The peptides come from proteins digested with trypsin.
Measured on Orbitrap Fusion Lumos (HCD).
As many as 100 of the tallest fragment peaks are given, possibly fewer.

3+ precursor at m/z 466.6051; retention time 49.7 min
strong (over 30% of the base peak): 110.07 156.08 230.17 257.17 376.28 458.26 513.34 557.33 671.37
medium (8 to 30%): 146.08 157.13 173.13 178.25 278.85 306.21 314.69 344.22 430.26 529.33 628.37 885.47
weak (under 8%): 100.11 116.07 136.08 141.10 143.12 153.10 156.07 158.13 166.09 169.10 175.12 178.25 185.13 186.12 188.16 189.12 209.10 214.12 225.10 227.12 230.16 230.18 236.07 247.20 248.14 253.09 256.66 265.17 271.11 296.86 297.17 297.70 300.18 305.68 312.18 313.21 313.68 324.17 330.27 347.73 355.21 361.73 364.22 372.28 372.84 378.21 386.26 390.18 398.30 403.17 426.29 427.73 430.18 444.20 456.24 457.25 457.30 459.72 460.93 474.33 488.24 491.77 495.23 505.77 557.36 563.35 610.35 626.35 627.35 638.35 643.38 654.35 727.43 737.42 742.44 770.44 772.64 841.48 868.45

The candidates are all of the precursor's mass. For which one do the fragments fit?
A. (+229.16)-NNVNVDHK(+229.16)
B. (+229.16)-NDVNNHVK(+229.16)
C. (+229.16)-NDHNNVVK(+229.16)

Candidate A, (+229.16)-NNVNVDHK(+229.16).

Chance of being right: 0.99
Interpreted peaks: 376.28 is y1 | 513.34 is y2 | 257.17 is y2++ | 628.37 is y3 | 314.69 is y3++ | 727.43 is y4 | 364.22 is y4++ | 841.48 is y5 | 344.22 is b1 | 458.26 is b2 | 557.33 is b3 | 671.37 is b4 | 770.44 is b5 | 885.47 is b6 | 610.35 is y3-H2O | 305.68 is y3-H2O++ | 355.21 is y4-H2O++ | 654.35 is b4-NH3 | 868.45 is b6-NH3 | 430.26 is a2 | 529.33 is a3 | 643.38 is a4 | 742.44 is a5 | 460.93 is p-NH3+++ | 186.12 is int NV-CO | 214.12 is int NV | 225.10 is int DH-CO | 253.09 is int DH | 110.07 is H immonium | 230.17 is intact tag